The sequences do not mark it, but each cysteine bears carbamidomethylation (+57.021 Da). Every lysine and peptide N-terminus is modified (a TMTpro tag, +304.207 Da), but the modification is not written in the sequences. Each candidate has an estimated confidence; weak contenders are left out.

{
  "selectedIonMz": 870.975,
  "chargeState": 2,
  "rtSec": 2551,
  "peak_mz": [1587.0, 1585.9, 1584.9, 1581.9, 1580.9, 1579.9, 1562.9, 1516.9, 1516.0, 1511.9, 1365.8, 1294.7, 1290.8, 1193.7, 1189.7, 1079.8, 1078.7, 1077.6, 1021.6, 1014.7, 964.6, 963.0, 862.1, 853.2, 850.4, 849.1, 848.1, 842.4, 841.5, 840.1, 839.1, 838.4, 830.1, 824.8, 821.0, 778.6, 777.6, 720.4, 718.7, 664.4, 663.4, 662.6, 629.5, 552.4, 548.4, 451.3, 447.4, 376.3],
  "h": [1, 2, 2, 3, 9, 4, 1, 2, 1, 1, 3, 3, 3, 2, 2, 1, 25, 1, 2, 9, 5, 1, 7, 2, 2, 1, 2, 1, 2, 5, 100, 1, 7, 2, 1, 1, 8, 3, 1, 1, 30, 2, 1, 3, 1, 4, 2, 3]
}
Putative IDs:
* AATDGPM[Oxidation]PQTK [99%]
Mods: oxidation on M7
Monoisotopic mass: 1739.9373 Da
Bond coverage: 8 of 10
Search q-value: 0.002
Protein match: Elongation factor Tu (tuf, A0A5P2BKF2)
Residues: 109-119
Protein's organism: Streptomyces venezuelae
Order taken from the database: P6-M7, P8-Q9
What each peak is:
376.3 b1
451.3 y1
548.4 b3
552.4 y2
663.4 b4
664.4 b4 isotope
720.4 b5
777.6 y4
778.6 y4 isotope
862.1 p-H2O++
964.6 b7
1021.6 y6
1078.7 y7
1079.8 y7 isotope
1189.7 b9
1193.7 y8
1290.8 b10
1294.7 y9
1365.8 y10

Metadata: Species of origin: Streptomyces venezuelae. Recorded for this sample: strain: NRRL B-65442; material: mycelium from agar colonies; time: 5 days; mixed channels: wild type and mtrA deletion, each on MYM agar and R2YE agar; genome: NZ_CP018074.1. Peptides were produced with trypsin as the protease. The instrument in this experiment was Orbitrap Eclipse; ions were fragmented by CID. Fragment tolerance: 0.5 m/z.